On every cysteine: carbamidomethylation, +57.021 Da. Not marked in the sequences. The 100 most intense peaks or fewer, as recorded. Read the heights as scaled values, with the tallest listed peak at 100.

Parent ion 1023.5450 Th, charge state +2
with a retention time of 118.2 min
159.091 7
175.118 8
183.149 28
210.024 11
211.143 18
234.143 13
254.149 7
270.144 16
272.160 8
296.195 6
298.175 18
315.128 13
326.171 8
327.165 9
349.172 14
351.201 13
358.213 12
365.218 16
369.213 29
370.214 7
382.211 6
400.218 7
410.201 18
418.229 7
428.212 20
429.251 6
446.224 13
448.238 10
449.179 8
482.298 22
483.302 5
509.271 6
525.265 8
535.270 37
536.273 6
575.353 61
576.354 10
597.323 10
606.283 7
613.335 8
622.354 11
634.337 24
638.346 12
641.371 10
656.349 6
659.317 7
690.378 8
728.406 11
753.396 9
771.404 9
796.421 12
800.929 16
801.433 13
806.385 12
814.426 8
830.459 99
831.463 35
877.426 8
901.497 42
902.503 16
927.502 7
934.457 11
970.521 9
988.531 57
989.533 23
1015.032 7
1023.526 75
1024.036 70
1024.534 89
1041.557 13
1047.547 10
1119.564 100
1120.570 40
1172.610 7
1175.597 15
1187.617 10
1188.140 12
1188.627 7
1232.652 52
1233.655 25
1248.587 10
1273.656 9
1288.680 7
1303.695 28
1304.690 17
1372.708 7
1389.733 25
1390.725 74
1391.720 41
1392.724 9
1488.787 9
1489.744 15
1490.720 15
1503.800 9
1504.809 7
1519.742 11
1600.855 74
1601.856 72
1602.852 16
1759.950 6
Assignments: y2 at 234.143, y3 at 349.172, y4 at 448.238, y5 at 535.270, y6 at 634.337, y8 at 830.459, y9 at 901.497, y10 at 988.531, y11 at 1119.564, y12 at 1232.652, y13 at 1303.695, y14 at 1390.725, y15 at 1503.800, y16 at 1600.855, y16 2+ at 800.929, b5 at 446.224, b7 at 656.349, b9 at 814.426, b10 at 927.502, y10-H2O at 970.521, y14-H2O at 1372.708, b3-H2O at 270.144, b4-H2O at 327.165, b5-H2O at 428.212, b6-H2O at 525.265, b7-H2O at 638.346, b9-H2O at 796.421, a5 at 418.229, prec-NH3 2+ at 1015.032, internal-PI-CO at 183.149, internal-PI at 211.143, internal-IGT-H2O at 254.149, internal-IGT at 272.160, internal-PVV at 296.195, internal-PIS at 298.175, internal-IGTP at 369.213, internal-PISAI at 482.298, internal-PVVSVD at 597.323, internal-PISAIM at 613.335, internal-IGTP isotope at 370.214, internal-PISAI isotope at 483.302, y5 isotope at 536.273, y16 2+ isotope at 801.433, y8 isotope at 831.463, y9 isotope at 902.503, y10 isotope at 989.533, y11 isotope at 1120.570, y12 isotope at 1233.655, y13 isotope at 1304.690, y14 isotope at 1391.720, y14 2nd isotope at 1392.724, y15 isotope at 1504.809, y16 isotope at 1601.856, y16 2nd isotope at 1602.852
Possible sequences:
* SSIGTPISAIMSAPVVSVDSK, 0.99
PTMs: none | Precursor mass error: +1.9 ppm | Intensity explained: 64% | Bond coverage: 14 of 20 | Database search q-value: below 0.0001 | Protein: CBS domain-containing protein (PA0250, Q9I6N9) | Species: Pseudomonas aeruginosa

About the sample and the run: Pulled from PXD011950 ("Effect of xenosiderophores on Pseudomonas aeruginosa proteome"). Source organism: Pseudomonas aeruginosa PAO1. Conditions of this sample: strain: PAO1; material: cell lysate; medium: iron-starvation medium. The protein sample was treated with trypsin for digestion. Acquisition instrument: Q Exactive.